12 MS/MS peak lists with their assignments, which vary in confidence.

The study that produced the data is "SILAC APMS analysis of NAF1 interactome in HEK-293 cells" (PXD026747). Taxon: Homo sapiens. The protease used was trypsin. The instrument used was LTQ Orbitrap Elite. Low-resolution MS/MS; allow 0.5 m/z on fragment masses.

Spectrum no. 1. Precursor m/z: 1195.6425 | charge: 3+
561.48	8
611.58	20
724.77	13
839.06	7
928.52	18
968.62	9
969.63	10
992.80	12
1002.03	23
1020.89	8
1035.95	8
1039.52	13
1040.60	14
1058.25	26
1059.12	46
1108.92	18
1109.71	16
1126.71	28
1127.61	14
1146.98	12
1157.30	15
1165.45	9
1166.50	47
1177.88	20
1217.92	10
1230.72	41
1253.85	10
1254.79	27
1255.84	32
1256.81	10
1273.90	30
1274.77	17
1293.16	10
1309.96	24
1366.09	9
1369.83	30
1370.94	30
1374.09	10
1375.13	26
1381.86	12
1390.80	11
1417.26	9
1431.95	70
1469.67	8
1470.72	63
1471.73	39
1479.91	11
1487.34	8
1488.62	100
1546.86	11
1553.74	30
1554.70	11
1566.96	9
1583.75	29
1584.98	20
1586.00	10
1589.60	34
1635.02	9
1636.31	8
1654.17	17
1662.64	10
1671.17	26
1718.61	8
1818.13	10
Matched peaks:
m/z 611.58: y5
m/z 968.62: y8 +MLI
m/z 1039.52: y9 +A
m/z 1126.71: y10 +S
m/z 1254.79: y12 +GA
m/z 1369.83: y13 +D
m/z 1470.72: y14 +T
m/z 1583.75: y15 +L
m/z 1818.13: y17 +SF
m/z 561.48: b5
m/z 928.52: b18^2
m/z 1002.03: b19^2 +F
m/z 1108.92: b21^2 +LT
m/z 1166.50: b22^2 +D
m/z 1273.90: b25^2 +GAS
m/z 1375.13: b27^2 +AM
m/z 1553.74: b30^2 +LIM
m/z 1157.30: b22-H2O^2
m/z 1366.09: b27-H2O^2
m/z 1058.25: b20^2 or y30^3
m/z 1566.96: b15 or y15-NH3
m/z 1127.61: y10+i
m/z 1370.94: y13+i
m/z 1471.73: y14+i
Leading candidate: LK(+4)PAFIK(+4)PYGTVTAANSSFLTDGASAMLIMAEEK(+4)
Confidence in the match: high
Other contenders: none close
Theoretical neutral mass: 3583.9059 Da | Mass error: -0.1 ppm | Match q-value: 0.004 | Organism: Homo sapiens | Neutral mass: 3583.906 Da

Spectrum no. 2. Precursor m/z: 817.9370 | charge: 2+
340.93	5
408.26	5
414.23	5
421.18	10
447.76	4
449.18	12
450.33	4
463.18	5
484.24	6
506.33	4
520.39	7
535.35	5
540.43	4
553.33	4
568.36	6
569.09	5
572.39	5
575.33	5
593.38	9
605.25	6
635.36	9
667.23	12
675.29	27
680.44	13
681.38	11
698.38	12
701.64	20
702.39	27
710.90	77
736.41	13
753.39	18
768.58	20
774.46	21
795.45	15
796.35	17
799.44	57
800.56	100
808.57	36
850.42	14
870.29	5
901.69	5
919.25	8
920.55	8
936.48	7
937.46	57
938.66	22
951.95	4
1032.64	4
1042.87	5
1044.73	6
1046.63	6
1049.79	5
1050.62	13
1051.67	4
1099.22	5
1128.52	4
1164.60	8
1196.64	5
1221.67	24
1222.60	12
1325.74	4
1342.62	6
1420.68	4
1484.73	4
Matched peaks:
m/z 421.18: y4
m/z 520.39: y5 +V
m/z 635.36: y6 +D
m/z 736.41: y7 +T
m/z 850.42: y8 +N
m/z 937.46: y9 +S
m/z 1050.62: y10 +L
m/z 1164.60: y11 +N
m/z 1221.67: y12 +G
m/z 675.29: y13^2 +Q
m/z 1420.68: y14 +A
m/z 710.90: y14^2
m/z 414.23: b4
m/z 698.38: b7 +GNL
m/z 1342.62: b13
m/z 1484.73: b15 +AA
m/z 920.55: y9-NH3
m/z 1032.64: y10-H2O
m/z 568.36: b6-NH3
m/z 680.44: b7-H2O
m/z 1196.64: b12-H2O
m/z 1325.74: b13-NH3
m/z 808.57: prec-H2O^2
m/z 938.66: y9+i
m/z 1051.67: y10+i
m/z 1222.60: y12+i
Leading candidate: TIAQGNLSNTDVQAAK(+4)
Confidence in the match: very high
Other contenders: none close
Theoretical neutral mass: 1633.8573 Da | Mass error: +1.3 ppm | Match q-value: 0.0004 | Organism: Homo sapiens | Neutral mass: 1633.859 Da

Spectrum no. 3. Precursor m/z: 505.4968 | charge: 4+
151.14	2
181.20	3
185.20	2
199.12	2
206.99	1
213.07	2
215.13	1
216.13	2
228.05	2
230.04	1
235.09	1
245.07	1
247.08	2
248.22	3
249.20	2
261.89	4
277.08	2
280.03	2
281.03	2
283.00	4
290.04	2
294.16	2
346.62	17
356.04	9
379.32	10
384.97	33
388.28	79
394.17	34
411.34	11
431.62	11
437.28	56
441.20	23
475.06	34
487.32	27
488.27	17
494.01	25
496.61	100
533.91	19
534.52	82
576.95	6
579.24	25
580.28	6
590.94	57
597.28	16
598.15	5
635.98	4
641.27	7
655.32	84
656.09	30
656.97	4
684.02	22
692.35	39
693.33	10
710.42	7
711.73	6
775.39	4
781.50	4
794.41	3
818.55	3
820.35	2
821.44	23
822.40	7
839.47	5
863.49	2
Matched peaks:
m/z 597.28: y6
m/z 710.42: y7 +L
m/z 356.04: y7^2
m/z 533.91: y10^2 +NIE
m/z 534.52: b10^2
m/z 394.17: b11^3 +I
m/z 655.32: b12^2 +E
m/z 437.28: b12^3
m/z 475.06: b13^3 +L
m/z 494.01: b14^3 +G
m/z 579.24: y6-H2O
m/z 411.34: b8-H2O^2 or y8-H2O^2
m/z 590.94: y11^2 or b11^2
m/z 821.44: y8-H2O or b8-H2O
m/z 598.15: y6+i
Leading candidate: TGVHHYSGNNIELGTAC(cam)GK(+4)
Confidence in the match: very high
Other contenders: none close
Theoretical neutral mass: 2017.9578 Da | Mass error: +0.2 ppm | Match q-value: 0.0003 | Organism: Homo sapiens | Neutral mass: 2017.958 Da

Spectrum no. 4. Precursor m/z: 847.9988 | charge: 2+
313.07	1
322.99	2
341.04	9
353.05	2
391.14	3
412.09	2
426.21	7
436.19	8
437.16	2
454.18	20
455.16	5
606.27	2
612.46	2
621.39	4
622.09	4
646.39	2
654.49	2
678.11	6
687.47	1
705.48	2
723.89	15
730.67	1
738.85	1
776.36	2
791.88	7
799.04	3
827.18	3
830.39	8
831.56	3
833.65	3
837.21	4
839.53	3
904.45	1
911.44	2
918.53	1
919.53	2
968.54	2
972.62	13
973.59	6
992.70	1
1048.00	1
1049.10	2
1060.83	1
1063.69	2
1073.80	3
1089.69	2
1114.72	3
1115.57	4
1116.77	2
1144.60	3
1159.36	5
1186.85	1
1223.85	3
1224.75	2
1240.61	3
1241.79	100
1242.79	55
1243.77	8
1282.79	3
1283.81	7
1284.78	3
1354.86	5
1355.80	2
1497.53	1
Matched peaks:
m/z 391.14: y3 +PIR(+6)
m/z 776.36: y7
m/z 972.62: y9 +PV
m/z 1073.80: y10 +T
m/z 1144.60: y11 +A
m/z 1241.79: y12 +P
m/z 621.39: y12^2
m/z 1354.86: y13 +I
m/z 678.11: y13^2
m/z 341.04: b4
m/z 454.18: b5 +I
m/z 1089.69: b12
m/z 1223.85: y12-H2O
m/z 436.19: b5-H2O
m/z 426.21: a5
m/z 437.16: b5-H2O+i
m/z 455.16: b5+i
m/z 973.59: y9+i
m/z 1242.79: y12+i
m/z 1355.80: y13+i
Leading candidate: TPAAIPATPVAVSQPIR(+6)
Confidence in the match: very high
Other contenders: none close
Theoretical neutral mass: 1693.9822 Da | Mass error: +0.5 ppm | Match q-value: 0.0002 | Organism: Homo sapiens | Neutral mass: 1693.983 Da

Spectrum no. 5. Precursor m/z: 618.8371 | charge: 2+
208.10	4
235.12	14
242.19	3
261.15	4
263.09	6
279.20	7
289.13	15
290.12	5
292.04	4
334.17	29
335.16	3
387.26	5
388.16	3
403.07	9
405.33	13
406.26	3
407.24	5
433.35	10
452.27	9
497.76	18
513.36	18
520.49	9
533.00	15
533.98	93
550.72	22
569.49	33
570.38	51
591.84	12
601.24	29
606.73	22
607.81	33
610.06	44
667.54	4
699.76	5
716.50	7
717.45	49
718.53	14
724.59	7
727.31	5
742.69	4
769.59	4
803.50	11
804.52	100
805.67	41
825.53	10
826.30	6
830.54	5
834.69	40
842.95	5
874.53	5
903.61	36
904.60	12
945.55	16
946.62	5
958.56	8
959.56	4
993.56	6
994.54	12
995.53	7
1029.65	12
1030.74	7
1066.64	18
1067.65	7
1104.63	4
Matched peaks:
m/z 208.10: y2 +GK(+4)
m/z 279.20: y3 +A
m/z 513.36: y5 +PH
m/z 570.38: y6 +G
m/z 717.45: y7 +F
m/z 804.52: y8 +S
m/z 403.07: y8^2
m/z 903.61: y9 +V
m/z 452.27: y9^2
m/z 1066.64: y10 +Y
m/z 533.98: y10^2
m/z 569.49: y11^2 +A
m/z 334.17: b3 +VAY
m/z 433.35: b4 +V
m/z 520.49: b5 +S
m/z 667.54: b6 +F
m/z 958.56: b9 +GPH
m/z 1029.65: b10 +A
m/z 261.15: y3-H2O
m/z 803.50: b8-H2O
m/z 405.33: a4
m/z 610.06: prec-H2O^2
m/z 718.53: y7+i
m/z 805.67: y8+i
m/z 904.60: y9+i
m/z 959.56: b9+i
m/z 1030.74: b10+i
m/z 1067.65: y10+i
Leading candidate: VAYVSFGPHAGK(+4)
Confidence in the match: very high
Other contenders: none close
Theoretical neutral mass: 1235.6601 Da | Mass error: -0.3 ppm | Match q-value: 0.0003 | Organism: Homo sapiens | Neutral mass: 1235.660 Da

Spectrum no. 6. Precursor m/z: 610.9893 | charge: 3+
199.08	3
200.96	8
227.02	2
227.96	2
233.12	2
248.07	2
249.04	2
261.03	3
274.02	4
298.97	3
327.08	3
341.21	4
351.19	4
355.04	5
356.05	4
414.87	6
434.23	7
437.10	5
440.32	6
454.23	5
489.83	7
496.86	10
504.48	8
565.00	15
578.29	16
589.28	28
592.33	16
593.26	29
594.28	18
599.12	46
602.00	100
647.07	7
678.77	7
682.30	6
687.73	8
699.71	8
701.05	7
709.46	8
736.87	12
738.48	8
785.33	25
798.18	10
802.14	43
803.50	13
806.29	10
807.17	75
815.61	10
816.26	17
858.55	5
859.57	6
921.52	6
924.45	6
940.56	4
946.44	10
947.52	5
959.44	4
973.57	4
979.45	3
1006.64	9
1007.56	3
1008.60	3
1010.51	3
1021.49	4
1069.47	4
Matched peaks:
m/z 351.19: y3 +TVK(+4)
m/z 709.46: y7
m/z 924.45: y9 +NT
m/z 816.26: y16^2
m/z 1021.49: b10
m/z 807.17: y16-H2O^2
Leading candidate: TVAGGAWTYNTTSAVTVK(+4)
Confidence in the match: very low
Other contenders: none close
Neutral mass: 1829.946 Da

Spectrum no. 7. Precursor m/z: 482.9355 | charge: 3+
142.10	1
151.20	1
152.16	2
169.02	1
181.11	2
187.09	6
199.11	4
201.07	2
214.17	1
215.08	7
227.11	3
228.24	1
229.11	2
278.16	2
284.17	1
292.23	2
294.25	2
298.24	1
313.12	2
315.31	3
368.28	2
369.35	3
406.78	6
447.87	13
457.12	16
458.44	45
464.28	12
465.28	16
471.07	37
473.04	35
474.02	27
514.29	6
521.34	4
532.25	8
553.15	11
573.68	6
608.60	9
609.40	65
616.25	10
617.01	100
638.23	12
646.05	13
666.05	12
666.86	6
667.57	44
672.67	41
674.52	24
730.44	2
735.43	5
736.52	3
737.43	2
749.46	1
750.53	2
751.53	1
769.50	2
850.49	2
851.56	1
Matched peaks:
m/z 458.44: y7^2
m/z 617.01: y10^2 +SDD
m/z 667.57: y11^2 +T
m/z 215.08: b2 +LT
m/z 532.25: b5 +SDD
m/z 514.29: b5-H2O
m/z 187.09: a2
Leading candidate: LTSDDVK(+4)EQIYK(+4)
Confidence in the match: very high
Other contenders: none close
Theoretical neutral mass: 1445.7853 Da | Mass error: -0.5 ppm | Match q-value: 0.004 | Organism: Homo sapiens | Neutral mass: 1445.785 Da

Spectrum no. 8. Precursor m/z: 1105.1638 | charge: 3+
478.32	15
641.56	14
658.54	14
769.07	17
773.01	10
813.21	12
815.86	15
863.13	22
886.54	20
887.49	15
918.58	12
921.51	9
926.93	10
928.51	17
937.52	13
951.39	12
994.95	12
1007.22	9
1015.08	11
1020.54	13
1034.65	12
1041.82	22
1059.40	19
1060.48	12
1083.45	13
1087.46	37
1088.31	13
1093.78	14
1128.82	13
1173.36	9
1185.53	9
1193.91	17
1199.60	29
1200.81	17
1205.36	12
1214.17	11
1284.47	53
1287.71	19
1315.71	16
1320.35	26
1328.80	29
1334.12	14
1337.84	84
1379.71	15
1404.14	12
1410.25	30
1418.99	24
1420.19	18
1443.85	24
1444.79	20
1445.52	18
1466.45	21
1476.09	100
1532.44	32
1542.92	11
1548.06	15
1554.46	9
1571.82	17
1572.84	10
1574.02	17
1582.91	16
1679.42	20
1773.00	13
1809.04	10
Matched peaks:
m/z 478.32: y4
m/z 641.56: y5 +Y
m/z 1199.60: y10
m/z 1328.80: y11 +E
m/z 1443.85: y12 +D
m/z 1571.82: y13 +Q
m/z 886.54: y15^2 +SL
m/z 951.39: y16^2 +E
m/z 1193.91: y20^2
m/z 928.51: b7
m/z 1185.53: b9 +EQ
m/z 1284.47: b10 +V
m/z 1173.36: b19^2
m/z 1287.71: b21^2 +ND
m/z 1418.99: b23^2 +VY
m/z 863.13: b14-H2O^2
m/z 926.93: b15-H2O^2
m/z 1444.79: y12+i
m/z 1572.84: y13+i
Leading candidate: R(+6)QDEDYDEQVEESLQDEDDNDVYILTK(+4)
Confidence in the match: very high
Other contenders: none close
Theoretical neutral mass: 3312.4675 Da | Mass error: +0.6 ppm | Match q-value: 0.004 | Organism: Homo sapiens | Neutral mass: 3312.470 Da

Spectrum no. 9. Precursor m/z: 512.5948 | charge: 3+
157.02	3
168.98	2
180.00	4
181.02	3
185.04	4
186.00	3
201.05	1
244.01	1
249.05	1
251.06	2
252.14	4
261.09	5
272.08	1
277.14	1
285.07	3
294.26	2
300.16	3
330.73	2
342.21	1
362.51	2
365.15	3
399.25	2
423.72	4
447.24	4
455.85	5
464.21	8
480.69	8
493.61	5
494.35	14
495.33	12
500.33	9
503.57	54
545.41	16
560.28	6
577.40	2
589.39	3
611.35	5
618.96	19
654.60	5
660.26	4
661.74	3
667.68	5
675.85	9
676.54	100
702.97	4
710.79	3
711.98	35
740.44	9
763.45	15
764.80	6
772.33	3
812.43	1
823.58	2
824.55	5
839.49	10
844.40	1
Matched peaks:
m/z 660.26: y6
m/z 423.72: y8^2 +SV
m/z 545.41: y10^2 +GW
m/z 618.96: y11^2 +F
m/z 676.54: y12^2 +D
m/z 711.98: y13^2 +A
m/z 185.04: b2 +IA
m/z 300.16: b3 +D
m/z 447.24: b4 +F
Leading candidate: IADFGWSVHAPSSR(+6)
Confidence in the match: very high
Other contenders: none close
Theoretical neutral mass: 1534.7624 Da | Mass error: +0.1 ppm | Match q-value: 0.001 | Organism: Homo sapiens | Neutral mass: 1534.763 Da

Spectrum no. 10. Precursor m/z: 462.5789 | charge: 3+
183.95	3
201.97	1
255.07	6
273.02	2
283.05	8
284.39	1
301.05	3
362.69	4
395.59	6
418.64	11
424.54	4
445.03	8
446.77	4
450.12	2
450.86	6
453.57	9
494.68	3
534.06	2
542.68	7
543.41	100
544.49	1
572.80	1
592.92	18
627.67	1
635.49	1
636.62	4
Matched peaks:
m/z 494.68: y9^2
m/z 543.41: y10^2 +P
m/z 362.69: y10^3
m/z 592.92: y11^2 +V
m/z 636.62: y12^2 +S
m/z 301.05: b4
m/z 418.64: y12-H2O^3
m/z 283.05: b4-H2O
Leading candidate: GGSVPPQHHPSGPK(+4)
Confidence in the match: high
Other contenders: none close
Theoretical neutral mass: 1384.7150 Da | Mass error: -0.1 ppm | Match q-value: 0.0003 | Organism: Homo sapiens | Neutral mass: 1384.715 Da

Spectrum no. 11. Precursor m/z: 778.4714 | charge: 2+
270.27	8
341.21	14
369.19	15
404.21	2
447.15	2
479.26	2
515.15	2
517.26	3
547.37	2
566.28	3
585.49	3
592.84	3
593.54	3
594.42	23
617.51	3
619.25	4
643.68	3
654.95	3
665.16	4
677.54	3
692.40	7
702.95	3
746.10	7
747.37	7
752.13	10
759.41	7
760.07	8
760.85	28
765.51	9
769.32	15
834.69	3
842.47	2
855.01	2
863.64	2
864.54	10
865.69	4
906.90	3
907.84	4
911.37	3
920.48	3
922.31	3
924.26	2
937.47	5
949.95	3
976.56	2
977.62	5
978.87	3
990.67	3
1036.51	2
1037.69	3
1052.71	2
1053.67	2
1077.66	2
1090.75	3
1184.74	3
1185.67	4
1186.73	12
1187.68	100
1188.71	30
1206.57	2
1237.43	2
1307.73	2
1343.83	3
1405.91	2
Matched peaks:
m/z 479.26: y4
m/z 566.28: y5 +S
m/z 765.51: y7 +QA
m/z 864.54: y8 +V
m/z 977.62: y9 +I
m/z 1090.75: y10 +I
m/z 1187.68: y11 +P
m/z 594.42: y11^2
m/z 1343.83: y13 +GV
m/z 270.27: b3 +VLG
m/z 369.19: b4 +V
m/z 692.40: b7 +PII
m/z 990.67: b10 +VQA
m/z 1077.66: b11 +S
m/z 1405.91: b14 +QAE
m/z 747.37: y7-H2O
m/z 341.21: a4
m/z 769.32: prec-H2O^2
m/z 865.69: y8+i
m/z 1188.71: y11+i
Leading candidate: VLGVPIIVQASQAEK(+4)
Confidence in the match: very high
Other contenders: none close
Theoretical neutral mass: 1554.9283 Da | Mass error: -0.0 ppm | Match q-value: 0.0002 | Organism: Homo sapiens | Neutral mass: 1554.928 Da

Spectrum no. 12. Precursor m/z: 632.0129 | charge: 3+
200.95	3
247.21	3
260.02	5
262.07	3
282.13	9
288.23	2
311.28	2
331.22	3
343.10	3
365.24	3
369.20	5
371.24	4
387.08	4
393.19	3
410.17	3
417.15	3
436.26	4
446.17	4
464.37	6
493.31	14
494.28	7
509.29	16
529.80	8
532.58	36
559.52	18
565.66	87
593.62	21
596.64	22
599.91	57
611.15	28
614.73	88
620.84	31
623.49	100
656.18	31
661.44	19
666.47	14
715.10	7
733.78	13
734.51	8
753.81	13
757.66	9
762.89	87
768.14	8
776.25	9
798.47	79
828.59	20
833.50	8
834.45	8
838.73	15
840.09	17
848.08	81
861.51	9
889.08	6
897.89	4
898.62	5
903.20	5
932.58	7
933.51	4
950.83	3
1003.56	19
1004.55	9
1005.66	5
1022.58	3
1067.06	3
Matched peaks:
m/z 436.26: y4
m/z 666.47: y6 +TE
m/z 656.18: y12^2
m/z 733.78: y14^2 +GV
m/z 762.89: y15^2 +G
m/z 532.58: y16^3 +A
m/z 565.66: y17^3 +V
m/z 897.89: y18^2 +T
m/z 200.95: b2 +VT
m/z 371.24: b4 +VA
m/z 834.45: b9
m/z 614.73: b13^2
m/z 331.22: y3-H2O
m/z 838.73: y17-H2O^2
m/z 282.13: b3-H2O
Leading candidate: VTVAGGVHISGLHTESAPR(+6)
Confidence in the match: very high
Other contenders: none close
Theoretical neutral mass: 1893.0164 Da | Mass error: +0.3 ppm | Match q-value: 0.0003 | Organism: Homo sapiens | Neutral mass: 1893.017 Da